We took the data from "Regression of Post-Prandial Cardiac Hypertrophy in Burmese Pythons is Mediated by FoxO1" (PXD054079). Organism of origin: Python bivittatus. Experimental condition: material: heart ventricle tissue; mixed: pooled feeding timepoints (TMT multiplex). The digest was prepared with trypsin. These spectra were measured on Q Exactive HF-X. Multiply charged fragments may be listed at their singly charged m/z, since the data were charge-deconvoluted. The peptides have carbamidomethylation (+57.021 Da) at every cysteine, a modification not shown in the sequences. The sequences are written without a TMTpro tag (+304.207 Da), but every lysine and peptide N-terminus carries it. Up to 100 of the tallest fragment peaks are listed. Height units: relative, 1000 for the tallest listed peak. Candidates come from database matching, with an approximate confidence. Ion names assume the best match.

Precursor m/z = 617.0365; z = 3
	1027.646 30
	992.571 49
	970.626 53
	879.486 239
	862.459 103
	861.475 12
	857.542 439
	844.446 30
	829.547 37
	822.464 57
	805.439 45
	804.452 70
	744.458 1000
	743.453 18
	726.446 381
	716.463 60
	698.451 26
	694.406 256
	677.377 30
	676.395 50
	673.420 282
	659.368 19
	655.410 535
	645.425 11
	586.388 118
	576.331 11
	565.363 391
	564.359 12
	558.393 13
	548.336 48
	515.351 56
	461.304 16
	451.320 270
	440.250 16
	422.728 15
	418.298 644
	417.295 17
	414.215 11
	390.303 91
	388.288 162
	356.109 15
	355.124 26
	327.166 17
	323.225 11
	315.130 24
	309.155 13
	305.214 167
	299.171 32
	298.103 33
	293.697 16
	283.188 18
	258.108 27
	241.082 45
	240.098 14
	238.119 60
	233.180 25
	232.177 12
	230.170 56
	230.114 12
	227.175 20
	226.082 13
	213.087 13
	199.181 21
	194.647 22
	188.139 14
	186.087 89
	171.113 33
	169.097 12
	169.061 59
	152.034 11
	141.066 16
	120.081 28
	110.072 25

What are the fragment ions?
169.097 (int PA), 171.113 (int LG), 186.087 (int GQ), 199.181 (int LL-28), 227.175 (int LL), 230.114 (int ASA), 240.098 (int QE-18), 258.108 (int QE), 283.188 (y2^2), 299.171 (int LGQ), 305.214 (tag ion), 315.130 (int GQE), 327.166 (int PASA), 390.303 (a1), 418.298 (b1), 440.250 (y5^2), 451.320 (y1), 515.351 (b2), 548.336 (y2-17), 558.393 (a3), 565.363 (y2), 586.388 (b3), 645.425 (a4), 655.410 (b4-18), 659.368 (y10-17^2), 673.420 (b4), 676.395 (y3-18), 677.377 (y3-17), 694.406 (y3), 716.463 (a5), 726.446 (b5-18), 744.458 (b5), 804.452 (y4-18), 805.439 (y4-17), 822.464 (y4), 829.547 (a6), 857.542 (b6), 861.475 (y5-18), 862.459 (y5-17), 879.486 (y5), 970.626 (b7), 992.571 (y6), 1027.646 (b8)

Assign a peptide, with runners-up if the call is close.
  LPASALLGQENK (99%)